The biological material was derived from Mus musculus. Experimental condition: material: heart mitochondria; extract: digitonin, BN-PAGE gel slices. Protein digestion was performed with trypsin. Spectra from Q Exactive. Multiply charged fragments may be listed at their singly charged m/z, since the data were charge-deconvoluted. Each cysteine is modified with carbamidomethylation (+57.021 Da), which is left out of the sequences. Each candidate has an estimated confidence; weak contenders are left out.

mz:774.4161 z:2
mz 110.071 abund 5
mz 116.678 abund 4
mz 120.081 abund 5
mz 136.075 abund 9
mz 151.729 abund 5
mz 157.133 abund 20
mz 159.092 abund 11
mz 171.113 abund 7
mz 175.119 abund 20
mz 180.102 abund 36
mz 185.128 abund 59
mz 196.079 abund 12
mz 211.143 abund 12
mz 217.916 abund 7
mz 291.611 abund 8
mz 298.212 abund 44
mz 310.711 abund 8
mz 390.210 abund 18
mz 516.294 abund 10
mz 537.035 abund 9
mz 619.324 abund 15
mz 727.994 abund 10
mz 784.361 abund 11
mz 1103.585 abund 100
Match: IALM(+15.99)PLFQAEKDR
Reliability: 90%
Mods: oxidation on M4 | Elemental formula: C69H114N18O20S | Monoisotopic mass: 1546.8177 Da | Precursor mass error: -0.1 ppm | Backbone bonds with an ion: 4 of 12 | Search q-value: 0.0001 | Source protein: NADH dehydrogenase [ubiquinone] 1 alpha subcomplex subunit 13 (Ndufa13, Q9ERS2) | Measured neutral mass: 1546.818 Da
Peak labels:
imm F	120.081
a(2)	157.133
y(1)	175.119
b(2)	185.128
PL internal	211.143
b(3)	298.212
y(9)	1103.585